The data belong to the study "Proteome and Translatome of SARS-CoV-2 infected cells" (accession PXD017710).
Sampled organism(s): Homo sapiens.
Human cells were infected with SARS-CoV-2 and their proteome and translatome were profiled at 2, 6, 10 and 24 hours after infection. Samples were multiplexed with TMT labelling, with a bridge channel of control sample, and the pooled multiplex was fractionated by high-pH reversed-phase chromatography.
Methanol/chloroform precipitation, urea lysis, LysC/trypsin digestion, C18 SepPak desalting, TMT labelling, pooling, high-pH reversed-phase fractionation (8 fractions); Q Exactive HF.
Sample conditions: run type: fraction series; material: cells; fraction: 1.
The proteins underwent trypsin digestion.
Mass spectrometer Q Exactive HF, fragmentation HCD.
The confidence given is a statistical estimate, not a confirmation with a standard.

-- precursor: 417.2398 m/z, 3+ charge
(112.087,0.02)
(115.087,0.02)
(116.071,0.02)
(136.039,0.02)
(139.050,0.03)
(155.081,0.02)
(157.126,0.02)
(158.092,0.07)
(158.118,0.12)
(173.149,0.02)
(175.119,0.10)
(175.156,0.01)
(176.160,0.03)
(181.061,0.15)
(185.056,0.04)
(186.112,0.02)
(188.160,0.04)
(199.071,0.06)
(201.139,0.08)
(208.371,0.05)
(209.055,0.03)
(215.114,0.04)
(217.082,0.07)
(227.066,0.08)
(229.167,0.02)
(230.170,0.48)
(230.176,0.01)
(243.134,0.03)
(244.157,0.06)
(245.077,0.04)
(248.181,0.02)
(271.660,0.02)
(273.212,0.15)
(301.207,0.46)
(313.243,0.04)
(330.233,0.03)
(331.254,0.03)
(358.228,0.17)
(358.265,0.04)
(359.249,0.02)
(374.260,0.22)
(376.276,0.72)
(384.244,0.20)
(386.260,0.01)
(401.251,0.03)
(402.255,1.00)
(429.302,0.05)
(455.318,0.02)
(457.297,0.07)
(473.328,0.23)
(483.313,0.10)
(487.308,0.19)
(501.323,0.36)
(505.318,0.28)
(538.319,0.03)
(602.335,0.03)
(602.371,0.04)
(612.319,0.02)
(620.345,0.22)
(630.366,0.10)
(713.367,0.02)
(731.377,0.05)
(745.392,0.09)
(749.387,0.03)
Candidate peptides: {"(tmt)-ATVEDEK(tmt)": "99%"}
Error: +0.7 ppm
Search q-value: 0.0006
Protein's organism: Homo sapiens
Stretches of unproven order: none
Annotation: 217.082 (ED-28 internal) | 227.066 (ED-18 internal) | 230.170 (whole tag) | 244.157 (y2-18^2) | 245.077 (ED internal) | 273.212 (a1) | 301.207 (b1) | 358.265 (y1-18) | 359.249 (y1-17) | 374.260 (a2) | 376.276 (y1) | 384.244 (b2-18) | 402.255 (b2) | 473.328 (a3) | 483.313 (b3-18) | 487.308 (y2-18) | 501.323 (b3) | 505.318 (y2) | 602.335 (y3-18) | 602.371 (a4) | 620.345 (y3) | 630.366 (b4) | 731.377 (y4-18) | 745.392 (b5) | 749.387 (y4)